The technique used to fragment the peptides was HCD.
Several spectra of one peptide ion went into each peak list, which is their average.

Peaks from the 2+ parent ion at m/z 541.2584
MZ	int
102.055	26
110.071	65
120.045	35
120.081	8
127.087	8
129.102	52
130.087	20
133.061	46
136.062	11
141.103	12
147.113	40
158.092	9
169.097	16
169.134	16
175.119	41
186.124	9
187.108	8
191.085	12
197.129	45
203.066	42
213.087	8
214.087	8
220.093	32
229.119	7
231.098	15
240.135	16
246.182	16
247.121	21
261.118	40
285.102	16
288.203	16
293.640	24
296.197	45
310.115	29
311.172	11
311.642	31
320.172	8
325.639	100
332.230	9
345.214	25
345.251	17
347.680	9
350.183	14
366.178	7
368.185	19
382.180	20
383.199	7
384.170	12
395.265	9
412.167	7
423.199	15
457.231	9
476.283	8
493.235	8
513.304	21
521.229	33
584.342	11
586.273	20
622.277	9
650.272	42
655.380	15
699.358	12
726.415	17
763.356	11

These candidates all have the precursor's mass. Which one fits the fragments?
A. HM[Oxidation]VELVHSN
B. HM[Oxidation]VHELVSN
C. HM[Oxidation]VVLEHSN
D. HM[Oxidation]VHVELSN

The peptide is HM[Oxidation]VHELVSN (B).

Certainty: 0.99
Explained peaks:
- y1, 133.061
- y2, 220.093
- b2, 285.102
- b3, 384.170
- b4, 521.229
- b4 2+, 261.118
- b5, 650.272
- b5 2+, 325.639
- b6, 763.356
- b6 2+, 382.180
- y2-NH3, 203.066
- b3-CH4SO, 320.172
- b4-CH4SO, 457.231
- b5-CH4SO, 586.273
- b6-CH4SO, 699.358
- a4, 493.235
- a5, 622.277
- int(VHE), 366.178
- imm. E, 102.055
- imm. H, 110.071